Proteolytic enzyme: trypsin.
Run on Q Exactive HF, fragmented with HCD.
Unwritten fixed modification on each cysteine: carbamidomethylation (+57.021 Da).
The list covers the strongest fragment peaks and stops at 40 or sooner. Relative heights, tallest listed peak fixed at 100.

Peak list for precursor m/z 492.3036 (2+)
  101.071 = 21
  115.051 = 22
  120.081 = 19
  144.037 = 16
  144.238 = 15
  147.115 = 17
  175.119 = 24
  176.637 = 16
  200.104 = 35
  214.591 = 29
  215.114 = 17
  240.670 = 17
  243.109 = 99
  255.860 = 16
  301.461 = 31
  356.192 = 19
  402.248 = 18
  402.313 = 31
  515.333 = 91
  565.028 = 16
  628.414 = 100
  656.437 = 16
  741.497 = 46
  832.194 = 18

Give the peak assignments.
628.41 = y6; 243.11 = b2; 515.33 = y5; 741.50 = y7; 175.12 = y1; 115.05 = b1; 101.07 = Q immonium; 356.19 = b3; 215.11 = a2

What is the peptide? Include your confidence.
{"[Carbamyl]-AQILGGILR": "very likely, 85%"}

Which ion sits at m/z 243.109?
m/z 243.109: b2, the first 2 residues (AQ), charge 1+.

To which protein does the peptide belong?
Basement membrane-specific heparan sulfate proteoglycan core protein (A0A481BCW8), residues 1915 to 1923; the same sequence is also encoded elsewhere (other genes: 14).